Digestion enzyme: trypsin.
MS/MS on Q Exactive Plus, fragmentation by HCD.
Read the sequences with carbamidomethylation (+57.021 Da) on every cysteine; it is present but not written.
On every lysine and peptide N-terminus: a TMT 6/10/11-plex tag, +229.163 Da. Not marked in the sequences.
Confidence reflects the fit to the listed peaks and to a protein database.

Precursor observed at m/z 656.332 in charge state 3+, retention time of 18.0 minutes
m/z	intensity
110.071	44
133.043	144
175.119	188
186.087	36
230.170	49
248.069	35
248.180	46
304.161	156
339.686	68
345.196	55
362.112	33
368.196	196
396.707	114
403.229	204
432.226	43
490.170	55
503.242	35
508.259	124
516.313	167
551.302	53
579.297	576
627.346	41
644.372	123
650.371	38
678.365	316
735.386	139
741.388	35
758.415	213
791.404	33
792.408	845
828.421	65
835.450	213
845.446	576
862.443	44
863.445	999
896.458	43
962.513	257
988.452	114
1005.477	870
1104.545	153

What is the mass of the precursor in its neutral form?
1965.974 Da, calculated as (m/z − 1.00728) × 3.

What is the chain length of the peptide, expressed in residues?
Residues: 16.

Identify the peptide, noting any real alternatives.
1) DYAVGGAVCSNQIVER: 0.99

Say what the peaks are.
y1 = 175.119 | y2 = 304.161 | y3 = 403.229 | y4 = 516.313 | y5 = 644.372 | y6 = 758.415 | y7 = 845.446 | y8 = 1005.477 | y8^2+ = 503.242 | y9 = 1104.545 | b1 = 345.196 | b2 = 508.259 | b3 = 579.297 | b4 = 678.365 | b5 = 735.386 | b6 = 792.408 | b7 = 863.445 | b8 = 962.513 | y5-NH3 = 627.346 | y6-NH3 = 741.388 | y7-NH3 = 828.421 | y8-NH3 = 988.452 | a3 = 551.302 | a4 = 650.371 | a7 = 835.450 | internal-GGA = 186.087 | internal-CS = 248.069 | internal-CSN = 362.112 | internal-CSNQ = 490.170 | immonium C(cam) = 133.043 | whole tag = 230.170

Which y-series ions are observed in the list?
y1, y2, y3, y4, y5, y6, y7, y8 and y9.

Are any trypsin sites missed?
No.

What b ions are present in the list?
b1, b2, b3, b4, b5, b6, b7 and b8.